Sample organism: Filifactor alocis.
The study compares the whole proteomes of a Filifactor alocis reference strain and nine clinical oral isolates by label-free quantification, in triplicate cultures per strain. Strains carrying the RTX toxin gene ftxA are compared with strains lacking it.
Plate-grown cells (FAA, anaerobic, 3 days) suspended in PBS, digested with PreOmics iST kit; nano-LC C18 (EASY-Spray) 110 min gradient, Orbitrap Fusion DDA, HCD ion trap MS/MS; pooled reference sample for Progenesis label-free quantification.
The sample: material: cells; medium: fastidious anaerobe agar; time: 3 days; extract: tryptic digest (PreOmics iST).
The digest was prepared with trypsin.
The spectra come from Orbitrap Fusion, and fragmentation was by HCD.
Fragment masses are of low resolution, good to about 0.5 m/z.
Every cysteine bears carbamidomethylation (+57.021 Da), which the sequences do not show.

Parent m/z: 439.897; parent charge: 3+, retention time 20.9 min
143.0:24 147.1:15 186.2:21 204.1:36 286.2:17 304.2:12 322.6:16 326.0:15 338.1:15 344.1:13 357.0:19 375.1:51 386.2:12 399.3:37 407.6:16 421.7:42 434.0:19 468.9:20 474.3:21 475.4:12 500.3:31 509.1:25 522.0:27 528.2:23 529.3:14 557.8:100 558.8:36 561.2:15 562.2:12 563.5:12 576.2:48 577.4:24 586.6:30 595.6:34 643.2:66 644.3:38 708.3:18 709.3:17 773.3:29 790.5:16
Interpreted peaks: 147.1 is y1, 204.1 is y2, 576.2 is y5, 338.1 is y6++, 286.2 is b2, 399.3 is b3, 528.2 is b4, 643.2 is b5, 322.6 is b5++, 500.3 is b8++, 557.8 is b9++, 434.0 is parent-H2O+++, 577.4 is y5 M+1
Putative IDs:
1) REIEDVTRDGK (near certain, 99%)
Modifications: none; Formula: C53H92N18O21; Theoretical neutral mass: 1316.6684 Da; Explained intensity: 43%; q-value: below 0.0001; Source protein: Small ribosomal subunit protein uS3 (rpsC, D6GQ66); Residues: 217-227; Species: Filifactor alocis; Measured neutral mass: 1316.669 Da